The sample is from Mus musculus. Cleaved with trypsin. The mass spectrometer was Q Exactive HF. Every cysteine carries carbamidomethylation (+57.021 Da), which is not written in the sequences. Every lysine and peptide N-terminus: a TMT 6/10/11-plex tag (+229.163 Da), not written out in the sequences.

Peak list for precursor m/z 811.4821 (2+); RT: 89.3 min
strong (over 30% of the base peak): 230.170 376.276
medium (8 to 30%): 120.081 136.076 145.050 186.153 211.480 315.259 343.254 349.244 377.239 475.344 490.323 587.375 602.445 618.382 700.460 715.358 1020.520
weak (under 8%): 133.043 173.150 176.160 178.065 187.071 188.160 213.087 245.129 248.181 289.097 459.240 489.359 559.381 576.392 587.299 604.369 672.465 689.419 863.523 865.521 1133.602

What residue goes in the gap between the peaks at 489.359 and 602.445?
Observed 113.086, residue mass 113.084, matched to leucine or isoleucine (L/I).

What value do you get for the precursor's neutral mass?
A neutral mass of 1620.950 Da follows from (m/z − 1.00728) × 2.

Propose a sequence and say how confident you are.
FLQASEDLLK (confidence 0.99)

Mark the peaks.
- Imm-F, 120.081
- intact tag, 230.170
- a1, 349.244
- y1, 376.276
- b1, 377.239
- y2, 489.359
- b2, 490.323
- y3, 602.445
- b3, 618.382
- b4, 689.419
- b7, 1020.520
- b8, 1133.602
Likely co-fragmented peptide: DGGQQFTEEFQTLNPMK (3+, m/z 810.08): b3 459.240, b4 587.299, y3 604.369, b5 715.358